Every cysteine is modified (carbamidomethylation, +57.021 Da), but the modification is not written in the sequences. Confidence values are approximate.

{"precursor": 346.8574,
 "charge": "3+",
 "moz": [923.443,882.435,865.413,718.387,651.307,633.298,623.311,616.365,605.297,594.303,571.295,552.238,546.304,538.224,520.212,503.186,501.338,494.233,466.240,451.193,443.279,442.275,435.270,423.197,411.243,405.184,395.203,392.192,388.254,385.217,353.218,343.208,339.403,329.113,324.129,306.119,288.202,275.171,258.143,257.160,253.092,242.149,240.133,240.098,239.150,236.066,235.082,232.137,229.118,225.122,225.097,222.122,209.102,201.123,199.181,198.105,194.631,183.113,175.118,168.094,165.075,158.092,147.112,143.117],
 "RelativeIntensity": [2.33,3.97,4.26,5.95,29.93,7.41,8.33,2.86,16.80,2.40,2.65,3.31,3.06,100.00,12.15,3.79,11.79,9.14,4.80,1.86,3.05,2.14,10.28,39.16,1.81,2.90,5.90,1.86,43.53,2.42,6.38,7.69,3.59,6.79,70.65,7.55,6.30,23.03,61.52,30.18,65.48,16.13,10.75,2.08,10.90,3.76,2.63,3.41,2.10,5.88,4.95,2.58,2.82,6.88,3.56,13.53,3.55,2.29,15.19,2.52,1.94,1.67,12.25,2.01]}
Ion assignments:
y1+: 147.112
y3++: 194.631
internal DL-CO: 201.123
internal HA: 209.102
a2+: 225.097
internal DL: 229.118
b2-H2O+: 235.082
y6+++: 239.150
internal IQ: 242.149
b2+: 253.092
y2-H2O+: 257.160
y2-NH3+: 258.143
y2+: 275.171
b3-H2O+: 306.119
b3+: 324.129
y3+: 388.254
a4+: 395.203
b4-H2O+: 405.184
b4+: 423.197
y4+: 501.338
b5-H2O+: 520.212
b5+: 538.224
y5+: 616.365
a6+: 623.311
b6-H2O+: 633.298
b6+: 651.307
Interpretation: DHAVDLIQK
ID confidence: high, 99%
Modified residues: none
Precursor mass error: -0.2 ppm
Explained intensity: 76%
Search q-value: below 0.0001
Order taken from the database: D1-H2

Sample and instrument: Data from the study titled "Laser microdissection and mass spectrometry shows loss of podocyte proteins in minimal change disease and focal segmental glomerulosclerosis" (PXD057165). In terms of species, the sample is from Homo sapiens. The sample: material: kidney glomeruli (laser-microdissected, FFPE biopsy); clinical group: membranous nephropathy. Protein cleavage by trypsin. The measurements were made on Q Exactive.